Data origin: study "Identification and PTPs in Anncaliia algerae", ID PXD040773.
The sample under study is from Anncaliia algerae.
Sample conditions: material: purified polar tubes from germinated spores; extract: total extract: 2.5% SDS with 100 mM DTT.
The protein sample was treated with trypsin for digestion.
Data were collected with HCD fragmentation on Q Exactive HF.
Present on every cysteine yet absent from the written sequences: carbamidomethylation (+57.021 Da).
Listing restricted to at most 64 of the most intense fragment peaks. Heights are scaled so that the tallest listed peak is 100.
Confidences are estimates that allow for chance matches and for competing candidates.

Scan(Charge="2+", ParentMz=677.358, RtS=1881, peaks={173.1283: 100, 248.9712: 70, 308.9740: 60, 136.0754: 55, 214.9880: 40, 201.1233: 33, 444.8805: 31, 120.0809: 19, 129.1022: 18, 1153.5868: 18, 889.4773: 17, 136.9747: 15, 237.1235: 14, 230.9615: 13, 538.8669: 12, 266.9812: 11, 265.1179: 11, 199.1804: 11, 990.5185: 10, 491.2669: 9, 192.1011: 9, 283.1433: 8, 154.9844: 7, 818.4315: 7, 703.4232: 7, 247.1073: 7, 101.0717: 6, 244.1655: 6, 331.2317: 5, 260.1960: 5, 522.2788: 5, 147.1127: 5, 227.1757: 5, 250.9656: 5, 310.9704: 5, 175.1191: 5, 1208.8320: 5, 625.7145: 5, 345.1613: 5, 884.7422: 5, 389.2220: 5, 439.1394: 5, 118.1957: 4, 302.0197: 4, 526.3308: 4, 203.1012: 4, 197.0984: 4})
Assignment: TVYTADVLCALK
ID confidence: 0.99
Cleavages seen: 9 of 11 | Taxon: Anncaliia algerae | Measured neutral mass: 1352.701 Da | Order taken from the database: T1-V2, V7-L8
Assigned peaks: {"a2": 173.1283, "imm(Y)": 136.0754, "b2": 201.1233, "y1-H2O": 129.1022, "y10": 1153.5868, "y8": 889.4773, "y9": 990.5185, "y4": 491.2669, "y7": 818.4315, "y6": 703.4232, "y3": 331.2317, "y2": 260.1960, "y1": 147.1127}